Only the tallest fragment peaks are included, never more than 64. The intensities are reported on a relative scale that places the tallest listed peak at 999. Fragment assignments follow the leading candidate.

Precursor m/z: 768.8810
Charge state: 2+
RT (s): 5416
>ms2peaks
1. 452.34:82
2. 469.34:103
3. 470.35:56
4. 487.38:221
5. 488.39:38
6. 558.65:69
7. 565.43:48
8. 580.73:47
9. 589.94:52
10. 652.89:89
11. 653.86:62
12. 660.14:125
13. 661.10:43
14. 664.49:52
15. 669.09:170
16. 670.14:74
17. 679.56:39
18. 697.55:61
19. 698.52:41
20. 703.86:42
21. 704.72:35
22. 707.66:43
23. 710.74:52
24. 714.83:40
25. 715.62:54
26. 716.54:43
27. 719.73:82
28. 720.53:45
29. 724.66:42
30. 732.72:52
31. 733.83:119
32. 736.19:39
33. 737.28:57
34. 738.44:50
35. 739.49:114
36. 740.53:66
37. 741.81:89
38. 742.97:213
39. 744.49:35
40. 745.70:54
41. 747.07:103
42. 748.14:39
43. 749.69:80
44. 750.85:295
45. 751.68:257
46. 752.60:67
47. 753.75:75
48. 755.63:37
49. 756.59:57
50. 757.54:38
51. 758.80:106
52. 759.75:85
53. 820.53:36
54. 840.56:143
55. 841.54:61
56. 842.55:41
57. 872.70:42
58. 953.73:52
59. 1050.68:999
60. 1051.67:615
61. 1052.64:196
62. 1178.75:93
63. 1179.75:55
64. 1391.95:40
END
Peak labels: 469.34 (b5-H2O), 487.38 (b5), 488.39 (b5 isotope), 565.43 (y4), 589.94 (y9++), 660.14 (y11-H2O++), 669.09 (y11++), 679.56 (b7-H2O), 697.55 (b7), 719.73 (y12++), 739.49 (y5), 740.53 (y5 isotope), 840.56 (y6), 841.54 (y6 isotope), 953.73 (y7), 1050.68 (y8), 1051.67 (y8 isotope), 1178.75 (y9), 1179.75 (y9 isotope)
What it could be:
1) VTGTQPITC(pam)TWMK	90%
Modified residues: propionamide on C9; Calculated monoisotopic mass: 1535.7476 Da; Matched intensity: 49%; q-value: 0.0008

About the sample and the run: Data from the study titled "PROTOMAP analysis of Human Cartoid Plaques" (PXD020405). Species: Homo sapiens. The sample: material: carotid atherosclerotic plaque tissue; clinical group: carotid atherosclerosis; method: SDS-PAGE in-gel tryptic digest, label-free LC-MS/MS; fraction: gel band 4. Peptides were generated by digestion with trypsin. Which fragmentation method? CID. The fragment scans are low resolution (about ±0.5 m/z).